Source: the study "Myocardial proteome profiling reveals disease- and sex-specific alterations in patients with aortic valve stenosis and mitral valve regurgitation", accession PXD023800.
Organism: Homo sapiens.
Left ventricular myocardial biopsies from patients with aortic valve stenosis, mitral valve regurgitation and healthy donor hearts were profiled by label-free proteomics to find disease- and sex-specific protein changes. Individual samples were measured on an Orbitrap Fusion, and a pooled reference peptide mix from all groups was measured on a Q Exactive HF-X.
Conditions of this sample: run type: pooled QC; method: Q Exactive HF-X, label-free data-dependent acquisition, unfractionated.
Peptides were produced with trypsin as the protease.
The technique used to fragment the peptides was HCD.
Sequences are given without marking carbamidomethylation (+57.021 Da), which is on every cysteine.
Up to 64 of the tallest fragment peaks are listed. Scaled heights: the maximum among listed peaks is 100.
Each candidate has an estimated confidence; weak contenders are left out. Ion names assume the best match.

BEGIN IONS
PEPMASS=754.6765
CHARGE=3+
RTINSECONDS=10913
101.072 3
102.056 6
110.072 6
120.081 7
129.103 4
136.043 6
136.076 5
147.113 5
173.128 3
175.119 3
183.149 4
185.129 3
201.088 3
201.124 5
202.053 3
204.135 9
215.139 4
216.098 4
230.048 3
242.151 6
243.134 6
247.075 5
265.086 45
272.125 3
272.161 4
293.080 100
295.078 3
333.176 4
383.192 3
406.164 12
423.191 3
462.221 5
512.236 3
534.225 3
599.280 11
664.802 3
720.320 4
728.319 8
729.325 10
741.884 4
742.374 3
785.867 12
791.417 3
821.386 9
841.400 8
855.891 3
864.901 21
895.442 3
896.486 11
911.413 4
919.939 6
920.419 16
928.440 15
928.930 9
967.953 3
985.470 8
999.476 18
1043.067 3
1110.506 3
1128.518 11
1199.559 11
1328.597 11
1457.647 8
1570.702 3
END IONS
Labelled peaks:
101.072: Imm-Q
102.056: Imm-E
110.072: Imm-H
129.103: y1-H2O
136.043: a1
147.113: y1
173.128: SL-CO internal
185.129: AL internal
201.088: EA internal
201.124: SL internal
204.135: y2
215.139: EL-CO internal
216.098: QS internal
242.151: LQ internal
243.134: EL internal
265.086: a2
272.125: AEA internal
272.161: SAL internal
293.080: b2
333.176: y3
406.164: b3
462.221: y4
534.225: b4
599.280: y5
664.802: y12 2+
720.320: y13-H2O 2+
728.319: y6
729.325: y13 2+
785.867: y14 2+
821.386: y15 2+
841.400: y7
855.891: y16-H2O 2+
864.901: y16 2+
911.413: y8-NH3
920.419: y17-NH3 2+
928.440: y8
928.930: y17 2+
985.470: y18 2+
999.476: y9
1110.506: y10-H2O
1128.518: y10
1199.559: y11
1328.597: y12
1457.647: y13
Match: M[+31.9898]ELQSALEEAEASLEHEEGK, highly likely, 85%
Modifications: dioxidation on M1; Chemical formula: C92H148N24O40S; Calculated mass: 2261.0005 Da; Intensity explained: 85%; From protein: Myosin-7 (MYH7, P12883); Location: 1538-1557; Protein's organism: Homo sapiens; Order taken from the database: M1-E2